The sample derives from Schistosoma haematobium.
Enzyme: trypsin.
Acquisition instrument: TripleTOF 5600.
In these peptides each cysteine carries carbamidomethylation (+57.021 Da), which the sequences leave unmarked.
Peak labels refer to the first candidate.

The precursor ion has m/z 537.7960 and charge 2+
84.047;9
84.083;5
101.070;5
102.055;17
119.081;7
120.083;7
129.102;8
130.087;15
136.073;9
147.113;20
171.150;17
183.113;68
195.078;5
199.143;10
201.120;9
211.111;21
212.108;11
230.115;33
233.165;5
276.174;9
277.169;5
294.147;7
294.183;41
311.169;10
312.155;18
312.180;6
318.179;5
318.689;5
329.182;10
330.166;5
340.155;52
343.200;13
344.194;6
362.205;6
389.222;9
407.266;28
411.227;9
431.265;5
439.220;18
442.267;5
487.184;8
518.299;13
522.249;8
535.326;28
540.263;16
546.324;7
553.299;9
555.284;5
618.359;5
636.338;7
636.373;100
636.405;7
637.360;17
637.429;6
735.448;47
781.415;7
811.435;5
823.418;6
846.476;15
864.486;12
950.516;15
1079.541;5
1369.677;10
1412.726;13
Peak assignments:
- 101.070: imm Q
- 102.055: imm E
- 120.083: imm F
- 129.102: y1-H2O
- 130.087: y1-NH3
- 147.113: y1
- 183.113: a2
- 211.111: b2
- 230.115: internal TQ
- 276.174: y2-H2O
- 294.183: y2
- 312.155: a3
- 318.689: y5^2
- 329.182: internal VTQ
- 330.166: internal EVT
- 340.155: b3
- 343.200: internal TQL
- 389.222: internal QLF
- 407.266: y3
- 411.227: a4
- 439.220: b4
- 442.267: internal VTQL
- 518.299: y4-NH3
- 522.249: b5-H2O
- 535.326: y4
- 540.263: b5
- 618.359: y5-H2O
- 636.373: y5
- 735.448: y6
- 781.415: b7
- 846.476: y7-H2O
- 864.486: y7
Peptide: [-17.0265]-QVEVTQLFK, probability 99%
PTMs: cyclisation to pyroglutamate on the N-terminus
Theoretical neutral mass: 1073.5757 Da
Explained intensity: 72%
Bonds covered: 7 of 8
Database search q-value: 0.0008
Order not shown by the fragments: Q1-V2